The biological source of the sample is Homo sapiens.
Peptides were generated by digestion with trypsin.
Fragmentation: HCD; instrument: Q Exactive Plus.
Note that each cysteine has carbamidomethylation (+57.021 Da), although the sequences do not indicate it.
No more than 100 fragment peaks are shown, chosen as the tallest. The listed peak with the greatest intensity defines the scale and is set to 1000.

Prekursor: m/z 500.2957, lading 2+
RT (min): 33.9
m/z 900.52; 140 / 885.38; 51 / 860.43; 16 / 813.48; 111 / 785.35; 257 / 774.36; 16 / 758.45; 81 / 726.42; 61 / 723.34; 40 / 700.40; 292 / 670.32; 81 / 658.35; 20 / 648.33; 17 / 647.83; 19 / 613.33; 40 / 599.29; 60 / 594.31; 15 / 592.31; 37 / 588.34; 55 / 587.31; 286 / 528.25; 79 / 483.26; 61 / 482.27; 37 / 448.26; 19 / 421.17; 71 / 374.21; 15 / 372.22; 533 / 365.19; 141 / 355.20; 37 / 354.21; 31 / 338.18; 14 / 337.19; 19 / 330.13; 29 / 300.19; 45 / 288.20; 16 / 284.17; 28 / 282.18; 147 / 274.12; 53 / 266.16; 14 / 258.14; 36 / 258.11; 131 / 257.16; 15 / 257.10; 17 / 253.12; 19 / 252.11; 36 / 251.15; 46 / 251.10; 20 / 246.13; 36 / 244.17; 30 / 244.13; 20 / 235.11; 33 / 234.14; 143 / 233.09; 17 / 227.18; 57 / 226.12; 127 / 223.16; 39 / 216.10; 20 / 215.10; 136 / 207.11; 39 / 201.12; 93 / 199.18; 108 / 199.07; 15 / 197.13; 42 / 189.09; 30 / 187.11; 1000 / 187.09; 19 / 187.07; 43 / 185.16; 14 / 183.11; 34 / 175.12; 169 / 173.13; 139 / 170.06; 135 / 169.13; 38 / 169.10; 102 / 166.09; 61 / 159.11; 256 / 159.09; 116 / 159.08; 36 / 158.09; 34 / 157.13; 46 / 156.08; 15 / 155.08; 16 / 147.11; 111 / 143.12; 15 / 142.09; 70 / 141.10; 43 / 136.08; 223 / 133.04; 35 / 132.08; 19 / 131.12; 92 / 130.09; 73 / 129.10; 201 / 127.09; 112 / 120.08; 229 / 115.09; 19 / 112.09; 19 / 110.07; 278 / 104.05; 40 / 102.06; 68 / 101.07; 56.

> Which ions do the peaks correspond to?
101.07 is immonium Q; 129.10 is y1-H2O; 130.09 is y1-NH3; 147.11 is y1; 159.11 is a2; 169.10 is b2-H2O; 187.11 is b2; 257.16 is y2-H2O; 258.14 is y2-NH3; 282.18 is b3-H2O; 300.19 is b3; 354.21 is y3-H2O; 372.22 is y3; 482.27 is y4-H2O; 483.26 is y4-NH3; 587.31 is y5; 700.40 is y6; 813.48 is y7; 900.52 is y8

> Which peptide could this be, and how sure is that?
* VSIISQPQK [99%]
Further peaks fit a co-eluting peptide: DVDAAYMSK (2+), giving 215.10 is b2; 234.14 is y2; 330.13 is b3; 365.19 is y3; 528.25 is y4; 599.29 is y5; 670.32 is y6; 785.35 is y7